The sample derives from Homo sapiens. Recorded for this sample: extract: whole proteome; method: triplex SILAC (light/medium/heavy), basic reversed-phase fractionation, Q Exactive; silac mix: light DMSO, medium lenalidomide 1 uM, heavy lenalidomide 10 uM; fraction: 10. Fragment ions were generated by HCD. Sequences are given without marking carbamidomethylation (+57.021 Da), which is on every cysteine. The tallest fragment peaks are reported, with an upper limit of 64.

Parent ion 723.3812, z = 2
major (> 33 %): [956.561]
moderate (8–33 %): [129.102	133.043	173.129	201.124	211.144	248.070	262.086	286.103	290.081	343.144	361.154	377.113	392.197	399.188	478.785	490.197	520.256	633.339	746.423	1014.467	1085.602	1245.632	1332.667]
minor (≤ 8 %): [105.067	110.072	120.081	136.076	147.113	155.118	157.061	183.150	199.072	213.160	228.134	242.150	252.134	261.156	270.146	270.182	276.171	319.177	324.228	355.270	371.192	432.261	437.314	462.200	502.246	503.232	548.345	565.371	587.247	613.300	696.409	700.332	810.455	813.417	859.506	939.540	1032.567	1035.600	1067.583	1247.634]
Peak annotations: 129.102 = y1-H2O; 133.043 = imm C(cam); 147.113 = y1; 173.129 = a2; 183.150 = int PL-CO; 201.124 = b2; 211.144 = int PL; 242.150 = int IQ; 248.070 = int SC; 261.156 = y2; 262.086 = int CE-CO; 290.081 = int CE; 324.228 = int PLI; 343.144 = b3-H2O; 361.154 = b3; 377.113 = int SCE; 392.197 = y3; 437.314 = int PLII; 462.200 = a4; 478.785 = y8 2+; 490.197 = b4; 502.246 = y4-H2O; 503.232 = y4-NH3; 520.256 = y4; 565.371 = int PLIIQ; 587.247 = b5; 633.339 = y5; 696.409 = int PLIIQM; 700.332 = b6; 746.423 = y6; 813.417 = b7; 859.506 = y7; 939.540 = y8-NH3; 956.561 = y8; 1067.583 = y9-H2O; 1085.602 = y9; 1245.632 = y10; 1332.667 = y11
Peptide: ISCEPLIIQMNK (99%)
Modified residues: only the fixed ones
Formula: C62H108N16O19S2
Matched intensity: 80%
Cleavages seen: 11 of 11
Taxon: Homo sapiens